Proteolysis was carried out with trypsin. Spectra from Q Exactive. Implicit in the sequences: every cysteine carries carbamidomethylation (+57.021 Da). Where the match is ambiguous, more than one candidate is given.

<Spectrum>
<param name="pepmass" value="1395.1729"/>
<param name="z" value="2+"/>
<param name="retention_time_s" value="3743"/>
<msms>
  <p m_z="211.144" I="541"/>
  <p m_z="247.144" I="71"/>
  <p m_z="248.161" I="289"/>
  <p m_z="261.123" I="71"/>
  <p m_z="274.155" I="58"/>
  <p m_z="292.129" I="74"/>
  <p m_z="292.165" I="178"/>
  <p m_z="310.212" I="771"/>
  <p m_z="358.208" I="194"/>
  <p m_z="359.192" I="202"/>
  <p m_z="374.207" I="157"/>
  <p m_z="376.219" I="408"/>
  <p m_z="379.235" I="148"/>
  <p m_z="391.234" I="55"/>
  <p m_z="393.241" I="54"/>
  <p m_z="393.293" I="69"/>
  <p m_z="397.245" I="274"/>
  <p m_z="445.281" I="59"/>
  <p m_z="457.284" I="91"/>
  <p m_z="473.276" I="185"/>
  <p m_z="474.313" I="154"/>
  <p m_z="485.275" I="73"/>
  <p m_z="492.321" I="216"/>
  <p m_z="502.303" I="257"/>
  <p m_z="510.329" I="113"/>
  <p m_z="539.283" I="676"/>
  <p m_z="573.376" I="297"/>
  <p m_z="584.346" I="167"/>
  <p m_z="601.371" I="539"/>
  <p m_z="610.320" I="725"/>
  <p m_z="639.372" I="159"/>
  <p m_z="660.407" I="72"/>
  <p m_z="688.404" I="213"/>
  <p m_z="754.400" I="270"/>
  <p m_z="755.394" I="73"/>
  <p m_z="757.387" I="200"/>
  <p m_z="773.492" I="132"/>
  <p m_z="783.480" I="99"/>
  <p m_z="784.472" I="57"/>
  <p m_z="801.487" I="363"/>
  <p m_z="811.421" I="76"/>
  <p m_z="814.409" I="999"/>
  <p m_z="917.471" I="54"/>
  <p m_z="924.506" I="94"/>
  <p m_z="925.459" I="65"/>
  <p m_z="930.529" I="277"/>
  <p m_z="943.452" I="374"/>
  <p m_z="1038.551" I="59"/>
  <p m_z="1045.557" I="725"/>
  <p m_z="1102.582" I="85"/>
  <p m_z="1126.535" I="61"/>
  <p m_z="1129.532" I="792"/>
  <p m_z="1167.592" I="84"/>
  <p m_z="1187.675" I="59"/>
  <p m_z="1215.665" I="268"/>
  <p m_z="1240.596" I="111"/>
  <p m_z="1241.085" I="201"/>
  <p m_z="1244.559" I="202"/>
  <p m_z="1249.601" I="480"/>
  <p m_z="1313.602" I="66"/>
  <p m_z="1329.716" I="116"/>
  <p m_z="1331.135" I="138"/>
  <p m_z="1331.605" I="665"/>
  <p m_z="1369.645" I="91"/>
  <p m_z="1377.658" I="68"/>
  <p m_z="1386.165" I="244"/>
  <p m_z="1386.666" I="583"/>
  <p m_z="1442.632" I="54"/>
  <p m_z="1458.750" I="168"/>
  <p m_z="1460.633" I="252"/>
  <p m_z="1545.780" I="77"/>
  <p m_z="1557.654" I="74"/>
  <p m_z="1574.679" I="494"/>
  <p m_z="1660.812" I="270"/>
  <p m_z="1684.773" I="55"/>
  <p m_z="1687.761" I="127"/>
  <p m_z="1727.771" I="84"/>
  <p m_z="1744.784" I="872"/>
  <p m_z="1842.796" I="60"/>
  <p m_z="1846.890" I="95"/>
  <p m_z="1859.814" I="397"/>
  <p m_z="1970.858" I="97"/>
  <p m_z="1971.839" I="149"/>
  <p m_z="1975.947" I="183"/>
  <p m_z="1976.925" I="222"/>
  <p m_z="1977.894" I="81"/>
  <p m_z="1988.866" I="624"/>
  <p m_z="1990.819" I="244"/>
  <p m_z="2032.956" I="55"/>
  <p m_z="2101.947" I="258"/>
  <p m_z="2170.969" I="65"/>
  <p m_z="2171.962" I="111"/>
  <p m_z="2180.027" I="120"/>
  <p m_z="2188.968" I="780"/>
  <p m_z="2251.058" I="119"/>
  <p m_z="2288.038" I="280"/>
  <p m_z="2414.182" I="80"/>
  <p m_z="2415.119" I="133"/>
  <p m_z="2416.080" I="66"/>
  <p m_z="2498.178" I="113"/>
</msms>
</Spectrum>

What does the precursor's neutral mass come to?
Applying (m/z − 1.00728) × 2 yields 2788.331 Da.

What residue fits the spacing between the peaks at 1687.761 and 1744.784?
Delta = 57.023; match: glycine (G) (residue mass 57.021).

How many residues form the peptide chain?
24 residues in total.

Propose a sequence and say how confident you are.
KYPIVSIEDGLNESDWEGFAYQTK [99%]

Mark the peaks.
248.161 [y2]; 376.219 [y3]; 539.283 [y4]; 610.320 [y5]; 757.387 [y6]; 814.409 [y7]; 943.452 [y8]; 1129.532 [y9]; 1244.559 [y10]; 1460.633 [y12]; 1574.679 [y13]; 1687.761 [y14]; 1744.784 [y15]; 1859.814 [y16]; 1988.866 [y17]; 2101.947 [y18]; 2188.968 [y19]; 2288.038 [y20]; 2498.178 [y22]; 1249.601 [y22++]; 1331.135 [y23++]; 292.165 [b2]; 502.303 [b4]; 601.371 [b5]; 688.404 [b6]; 801.487 [b7]; 930.529 [b8]; 1045.557 [b9]; 1102.582 [b10]; 1215.665 [b11]; 1329.716 [b12]; 1458.750 [b13]; 1545.780 [b14]; 1660.812 [b15]; 1846.890 [b16]; 1975.947 [b17]; 2032.956 [b18]; 2180.027 [b19]; 2251.058 [b20]; 358.208 [y3-H2O]; 359.192 [y3-NH3]; 1442.632 [y12-H2O]; 1557.654 [y13-NH3]; 1727.771 [y15-NH3]; 1842.796 [y16-NH3]; 1970.858 [y17-H2O]; 1971.839 [y17-NH3]; 2170.969 [y19-H2O]; 1240.596 [y22-H2O++]; 1241.085 [y22-NH3++]; 274.155 [b2-H2O]; 485.275 [b4-NH3]; 584.346 [b5-NH3]; 783.480 [b7-H2O]; 474.313 [a4]; 573.376 [a5]; 660.407 [a6]; 773.492 [a7]; 1187.675 [a11]; 1386.165 [precursor-H2O++]; 1386.666 [precursor-NH3++]; 211.144 [int PI]; 261.123 [int YP]; 292.129 [int YQ]; 310.212 [int PIV]; 374.207 [int YPI]; 397.245 [int PIVS]; 473.276 [int YPIV]; 510.329 [int PIVSI]; 639.372 [int PIVSIE]; 784.472 [b7-H2O M+1]; 1976.925 [b17 M+1]; 2171.962 [y19-H2O M+1]

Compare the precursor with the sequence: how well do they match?
The mass error is +2.9 ppm, as the calculated m/z is 1395.1689.